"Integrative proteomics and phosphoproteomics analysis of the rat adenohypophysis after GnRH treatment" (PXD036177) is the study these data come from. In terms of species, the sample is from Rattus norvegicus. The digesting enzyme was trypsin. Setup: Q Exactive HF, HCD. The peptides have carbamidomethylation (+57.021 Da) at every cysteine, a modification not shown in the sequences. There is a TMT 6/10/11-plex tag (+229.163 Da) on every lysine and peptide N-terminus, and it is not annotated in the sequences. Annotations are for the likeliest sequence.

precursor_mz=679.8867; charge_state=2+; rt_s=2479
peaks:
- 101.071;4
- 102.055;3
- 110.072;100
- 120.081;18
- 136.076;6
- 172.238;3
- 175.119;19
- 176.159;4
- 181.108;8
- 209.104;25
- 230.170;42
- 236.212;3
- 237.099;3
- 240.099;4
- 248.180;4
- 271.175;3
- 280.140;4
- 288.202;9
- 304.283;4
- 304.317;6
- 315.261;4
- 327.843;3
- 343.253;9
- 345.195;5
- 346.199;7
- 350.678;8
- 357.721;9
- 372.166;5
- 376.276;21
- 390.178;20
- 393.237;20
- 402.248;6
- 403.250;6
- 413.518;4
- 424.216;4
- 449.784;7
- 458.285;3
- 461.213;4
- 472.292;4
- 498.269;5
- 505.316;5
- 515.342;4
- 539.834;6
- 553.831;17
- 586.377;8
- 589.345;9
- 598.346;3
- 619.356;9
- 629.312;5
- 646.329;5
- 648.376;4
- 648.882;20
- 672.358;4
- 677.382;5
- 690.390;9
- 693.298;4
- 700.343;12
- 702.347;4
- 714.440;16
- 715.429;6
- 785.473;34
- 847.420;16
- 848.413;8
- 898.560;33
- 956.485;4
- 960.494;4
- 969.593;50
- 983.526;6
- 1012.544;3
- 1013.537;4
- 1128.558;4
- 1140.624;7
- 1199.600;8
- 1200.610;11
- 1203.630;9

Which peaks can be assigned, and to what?
390.178 -> y3 +HAY, 461.213 -> y4 +A, 343.253 -> b1 +I, 515.342 -> b3 +TA, 586.377 -> b4 +A, 714.440 -> b5 +Q, 785.473 -> b6 +A, 898.560 -> b7 +L, 969.593 -> b8 +A, 553.831 -> b9²⁺ +H, 589.345 -> b10²⁺ +A, 372.166 -> y3-H2O, 315.261 -> a1, 280.140 -> int AHA, 101.071 -> Q immonium, 110.072 -> H immonium, 136.076 -> Y immonium, 230.170 -> cleaved tag

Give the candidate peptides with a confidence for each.
ITAAQALAHAY (prob. 99%)

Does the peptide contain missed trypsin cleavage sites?
It has none.